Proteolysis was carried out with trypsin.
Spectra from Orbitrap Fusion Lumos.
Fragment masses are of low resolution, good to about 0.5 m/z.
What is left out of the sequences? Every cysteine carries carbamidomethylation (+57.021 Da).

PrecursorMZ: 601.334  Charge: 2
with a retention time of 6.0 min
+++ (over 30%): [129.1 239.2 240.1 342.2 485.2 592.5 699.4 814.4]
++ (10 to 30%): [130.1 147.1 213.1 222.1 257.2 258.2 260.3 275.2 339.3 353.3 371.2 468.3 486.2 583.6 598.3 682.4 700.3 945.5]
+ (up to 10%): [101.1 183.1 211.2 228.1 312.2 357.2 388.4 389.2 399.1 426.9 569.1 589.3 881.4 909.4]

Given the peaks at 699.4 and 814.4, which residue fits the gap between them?
Gap 115.0: aspartate (D), residue mass 115.0.

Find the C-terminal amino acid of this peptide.
K, that is, lysine.

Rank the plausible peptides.
QKMDTLPIQK
Estimated confidence: 99%

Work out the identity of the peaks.
147.1 is y1, 275.2 is y2, 598.3 is y5, 699.4 is y6, 814.4 is y7, 945.5 is y8, 257.2 is b2, 129.1 is y1-H2O, 258.2 is y2-NH3, 468.3 is y4-NH3, 682.4 is y6-NH3, 239.2 is b2-H2O, 909.4 is b8-H2O, 101.1 is a1, 371.2 is b3-NH3 or y3-NH3, 388.4 is y3 or b3, 485.2 is y4 or b4-H2O, 592.5 is precursor-H2O(2+)

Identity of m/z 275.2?
The signal at m/z 275.2 is annotated y2: the last 2 residues (QK), charge 1+.

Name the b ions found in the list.
b2.

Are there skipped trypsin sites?
1 (after K2).